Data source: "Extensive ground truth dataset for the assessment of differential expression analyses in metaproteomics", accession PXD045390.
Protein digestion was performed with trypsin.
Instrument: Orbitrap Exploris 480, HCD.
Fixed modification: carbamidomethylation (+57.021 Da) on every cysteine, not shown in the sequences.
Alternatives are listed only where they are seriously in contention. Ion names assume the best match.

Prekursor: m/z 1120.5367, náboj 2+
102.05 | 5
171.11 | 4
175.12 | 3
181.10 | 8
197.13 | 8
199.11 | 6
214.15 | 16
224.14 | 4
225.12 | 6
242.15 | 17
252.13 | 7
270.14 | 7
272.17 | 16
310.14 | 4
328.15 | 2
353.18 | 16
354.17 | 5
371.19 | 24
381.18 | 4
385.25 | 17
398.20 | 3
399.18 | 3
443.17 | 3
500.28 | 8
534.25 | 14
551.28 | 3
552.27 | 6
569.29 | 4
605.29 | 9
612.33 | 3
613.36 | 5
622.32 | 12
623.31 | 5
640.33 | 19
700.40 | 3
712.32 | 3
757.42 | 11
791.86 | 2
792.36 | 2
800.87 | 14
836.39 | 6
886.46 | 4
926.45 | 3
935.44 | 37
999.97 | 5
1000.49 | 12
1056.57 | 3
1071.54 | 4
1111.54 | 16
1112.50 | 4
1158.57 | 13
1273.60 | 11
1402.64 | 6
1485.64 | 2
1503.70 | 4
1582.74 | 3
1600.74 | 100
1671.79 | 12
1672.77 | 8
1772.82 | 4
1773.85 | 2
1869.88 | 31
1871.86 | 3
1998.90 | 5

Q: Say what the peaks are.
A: [(102.05, "imm E"), (171.11, "int. PT-CO"), (175.12, "y1"), (181.10, "int. PT-H2O"), (199.11, "int. PT"), (214.15, "a2"), (224.14, "b2-H2O"), (225.12, "b2-NH3"), (242.15, "b2"), (252.13, "int. PTA-H2O"), (270.14, "int. PTA"), (272.17, "y2"), (310.14, "int. EPT-H2O"), (328.15, "int. EPT"), (353.18, "b3-H2O"), (354.17, "b3-NH3"), (371.19, "b3"), (385.25, "y3"), (399.18, "int. EPTA"), (443.17, "int. PTED"), (500.28, "y4"), (551.28, "b5-H2O"), (552.27, "b5-NH3"), (569.29, "b5"), (613.36, "y5"), (622.32, "b6-H2O"), (640.33, "b6"), (700.40, "y6"), (757.42, "y7"), (791.86, "y15-H2O^2"), (792.36, "y15-NH3^2"), (800.87, "y15^2"), (836.39, "y16^2"), (886.46, "y8"), (935.44, "y18^2"), (999.97, "y19^2"), (1071.54, "y10"), (1111.54, "p-H2O^2"), (1158.57, "y11"), (1273.60, "y12"), (1402.64, "y13"), (1582.74, "y15-H2O"), (1600.74, "y15"), (1671.79, "y16"), (1772.82, "y17"), (1869.88, "y18")]

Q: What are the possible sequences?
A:
1. QIEPTAPTEDSANEGSIDLPR (prob. 99%)